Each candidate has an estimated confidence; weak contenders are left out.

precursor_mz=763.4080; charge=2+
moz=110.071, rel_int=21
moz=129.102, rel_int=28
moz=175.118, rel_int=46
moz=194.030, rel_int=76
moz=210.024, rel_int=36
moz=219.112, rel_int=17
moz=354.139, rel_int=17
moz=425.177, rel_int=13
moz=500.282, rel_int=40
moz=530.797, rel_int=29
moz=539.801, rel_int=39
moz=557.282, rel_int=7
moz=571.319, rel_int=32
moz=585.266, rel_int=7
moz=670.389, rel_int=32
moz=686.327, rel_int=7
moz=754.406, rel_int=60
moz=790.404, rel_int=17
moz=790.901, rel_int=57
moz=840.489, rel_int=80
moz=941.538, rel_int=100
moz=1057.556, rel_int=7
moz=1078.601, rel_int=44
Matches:
1. AFTQHTGIVAPLDR (toss-up, 50%)
2. AFTQHTGLVAPLDR (toss-up, 50%)
The I/L forms fit the peaks equally well.
Precursor neutral mass: 1524.801 Da
Interpreted peaks (first sequence): Imm-H (110.07) | y1 (175.12) | b2 (219.11) | y4 (500.28) | y10-H2O++ (530.80) | y10++ (539.80) | y5 (571.32) | y6 (670.39) | b6 (686.33) | prec-H2O++ (754.41) | y8 (840.49) | y9 (941.54) | y10 (1078.60)

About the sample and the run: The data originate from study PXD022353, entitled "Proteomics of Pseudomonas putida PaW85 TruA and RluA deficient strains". Species of origin: Pseudomonas putida KT2440. The protease here was trypsin. Acquired on LTQ Orbitrap XL.